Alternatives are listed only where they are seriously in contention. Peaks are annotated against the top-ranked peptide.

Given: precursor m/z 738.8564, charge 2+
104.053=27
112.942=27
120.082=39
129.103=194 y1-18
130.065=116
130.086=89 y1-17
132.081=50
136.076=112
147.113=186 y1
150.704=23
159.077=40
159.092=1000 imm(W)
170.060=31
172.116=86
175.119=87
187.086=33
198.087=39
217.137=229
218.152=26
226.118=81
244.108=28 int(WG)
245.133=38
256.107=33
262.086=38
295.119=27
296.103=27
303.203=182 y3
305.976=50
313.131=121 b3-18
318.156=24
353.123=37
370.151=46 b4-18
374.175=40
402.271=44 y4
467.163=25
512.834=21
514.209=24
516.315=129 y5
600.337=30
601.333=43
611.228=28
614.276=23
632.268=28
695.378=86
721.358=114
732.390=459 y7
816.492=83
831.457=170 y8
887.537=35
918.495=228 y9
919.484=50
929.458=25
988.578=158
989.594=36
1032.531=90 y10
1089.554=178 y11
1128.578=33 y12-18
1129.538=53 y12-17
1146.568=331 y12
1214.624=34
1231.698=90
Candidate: GSWGGNSVSENVGVK [near certain, 99%]
Modified residues: none; Elemental formula: C62H97N19O23; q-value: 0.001; Neutral mass: 1475.698 Da; Residues whose order the peaks leave open: G1-W3, S9-E10, G13-V14

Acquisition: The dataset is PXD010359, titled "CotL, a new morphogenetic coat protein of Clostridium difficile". The analysed material came from Clostridioides difficile 630. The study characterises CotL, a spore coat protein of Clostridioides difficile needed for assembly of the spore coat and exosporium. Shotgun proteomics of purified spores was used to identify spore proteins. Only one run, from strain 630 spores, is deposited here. Conditions of this sample: strain: 630; material: spores; extract: total spore proteins, urea 8 M. The digest was prepared with trypsin. Instrument: Q Exactive HF, HCD.